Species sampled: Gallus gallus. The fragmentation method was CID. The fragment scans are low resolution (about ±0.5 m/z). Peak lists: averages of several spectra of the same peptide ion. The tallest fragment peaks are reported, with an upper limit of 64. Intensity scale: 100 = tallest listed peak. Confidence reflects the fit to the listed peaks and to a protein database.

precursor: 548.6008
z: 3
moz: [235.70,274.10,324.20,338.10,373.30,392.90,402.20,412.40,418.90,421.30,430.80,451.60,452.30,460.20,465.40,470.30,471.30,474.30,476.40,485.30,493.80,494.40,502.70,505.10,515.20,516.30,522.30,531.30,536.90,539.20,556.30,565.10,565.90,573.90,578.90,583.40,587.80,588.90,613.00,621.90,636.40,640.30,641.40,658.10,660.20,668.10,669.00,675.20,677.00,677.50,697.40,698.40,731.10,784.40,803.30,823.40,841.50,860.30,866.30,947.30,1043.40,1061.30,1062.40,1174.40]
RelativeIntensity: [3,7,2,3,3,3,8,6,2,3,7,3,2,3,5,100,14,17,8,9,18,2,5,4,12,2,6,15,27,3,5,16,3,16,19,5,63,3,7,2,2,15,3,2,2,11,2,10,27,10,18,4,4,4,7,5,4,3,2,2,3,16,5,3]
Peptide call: LC(cam)QLC(cam)QGSGGIPPEK (0.99)
Modifications: carbamidomethylation on C2 and carbamidomethylation on C5
Theoretical neutral mass: 1642.7807 Da
Matched intensity: 76%
From protein: Ovotransferrin (P02789)
Organism: Gallus gallus
Order taken from the database: L1-C2, P13-K15
Fragment matches:
mz,ion
235.70,y4²⁺
274.10,b2
373.30,y3
392.90,y8²⁺
402.20,b3
421.30,y9²⁺
430.80,b7²⁺
452.30,y4-H2O
470.30,y4
471.30,y4 13C
474.30,b8²⁺
485.30,y10²⁺
493.80,b9-H2O²⁺
502.70,b9²⁺
515.20,b4
516.30,b4 13C
531.30,b10²⁺
565.10,y11²⁺
578.90,b11-H2O²⁺
583.40,y5
587.80,b11²⁺
636.40,b12²⁺
640.30,y6
641.40,y6 13C
675.20,b5
677.00,y13-H2O²⁺
697.40,y7
698.40,y7 13C
784.40,y8
803.30,b6
823.40,y9-H2O
841.50,y9
860.30,b7
947.30,b8
1043.40,b10-H2O
1061.30,b10
1062.40,b10 13C
1174.40,b11